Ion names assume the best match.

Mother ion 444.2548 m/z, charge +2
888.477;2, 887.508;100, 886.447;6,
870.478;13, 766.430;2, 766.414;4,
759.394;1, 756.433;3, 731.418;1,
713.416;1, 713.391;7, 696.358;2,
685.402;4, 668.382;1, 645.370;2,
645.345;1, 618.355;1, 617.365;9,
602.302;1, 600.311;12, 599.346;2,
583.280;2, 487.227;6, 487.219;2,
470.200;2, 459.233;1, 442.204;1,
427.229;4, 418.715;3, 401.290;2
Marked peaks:
401.29  y(3)
617.37  y(5)
487.23  b(4)
600.31  b(5)
713.39  b(6)
599.35  y(5)-18
756.43  y(6)-17
470.20  b(4)-17
583.28  b(5)-17
696.36  b(6)-17
459.23  a(4)
685.40  a(6)
887.51  parent
First choice: NRSQ[+0.9840]LIR
Confidence: 95%
Theoretical neutral mass: 886.4985 Da
Explained intensity: 76%
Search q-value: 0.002
Precursor neutral mass: 886.495 Da

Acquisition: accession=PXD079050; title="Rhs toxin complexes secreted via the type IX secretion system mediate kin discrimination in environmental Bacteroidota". Sample from Chryseobacterium nematophagum. Protein digestion was performed with trypsin. Note that the instrument was timsTOF HT.